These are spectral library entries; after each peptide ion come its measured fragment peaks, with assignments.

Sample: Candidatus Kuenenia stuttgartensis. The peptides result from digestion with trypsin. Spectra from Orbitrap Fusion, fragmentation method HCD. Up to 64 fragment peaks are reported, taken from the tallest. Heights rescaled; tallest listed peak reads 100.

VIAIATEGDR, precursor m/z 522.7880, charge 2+
120.081 2
123.512 1
123.543 1
129.103 4
131.111 1
131.146 2
136.076 2
139.430 1
139.472 1
141.103 1
143.119 4
147.114 1
148.608 1
157.134 10 internal-IA-CO
158.637 1
158.682 1
160.044 2
169.761 1
173.469 1
175.120 10 y1+
176.021 2
178.054 9
185.130 7 internal-IA
185.166 56 a2+
186.125 4
193.098 1
195.836 1
201.124 3
205.036 1
210.026 5
212.042 1
213.161 34 b2+
256.167 2 internal-AIA
260.042 2
269.778 1
270.004 1
284.198 23 b3+
294.865 1
295.103 1
298.214 1 internal-IAI
301.060 2
347.169 7 y3+
355.236 2
356.932 1
369.288 3 a4+
372.190 1 y7-H2O++
395.493 1
397.283 1 b4+
451.744 1
476.212 3 y4+
577.261 17 y5+
619.344 1
630.287 3 y6-H2O+
631.268 1 y6-NH3+
648.298 50 y6+
719.350 2
743.371 1 y7-H2O+
761.383 29 y7+
814.410 4 y8-H2O+
815.392 1 y8-NH3+
819.331 1
832.420 100 y8+
902.484 1
945.505 5 y9+
Conf.: firm, 99%

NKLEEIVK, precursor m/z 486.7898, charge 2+
120.082 12
124.966 12
129.103 99 y1-H2O+
130.087 31 y1-NH3+
132.654 12
132.702 8
136.076 20
141.074 9
141.126 9
147.114 62 y1+
150.322 9
150.328 10
150.376 9
150.379 9
159.093 13
160.516 11
160.569 11
171.777 9
171.836 9
173.471 13
178.054 18
184.109 16
184.195 9
184.266 8
184.321 8
184.326 8
198.125 10
198.229 11
200.141 26
201.125 12
209.093 43
213.773 9
215.140 10
226.120 31 b2-NH3+
228.136 37
242.188 8
243.135 13
243.146 19 b2+
246.183 25 y2+
251.104 19
260.198 43
327.468 9
339.204 9 b3-NH3+
341.220 13
356.231 12 b3+
359.267 10 y3+
361.026 9
372.178 32 internal-LEE
400.269 9
429.771 22 y7++
434.763 40
445.721 10
445.983 9
469.274 11
470.300 17 y4-H2O+
478.279 25 parent-NH3++
499.688 9
614.318 13 b5+
617.354 42 y5+
623.344 11
641.837 9
694.382 11
727.404 15 b6+
730.439 100 y6+
Conf.: firm, 99%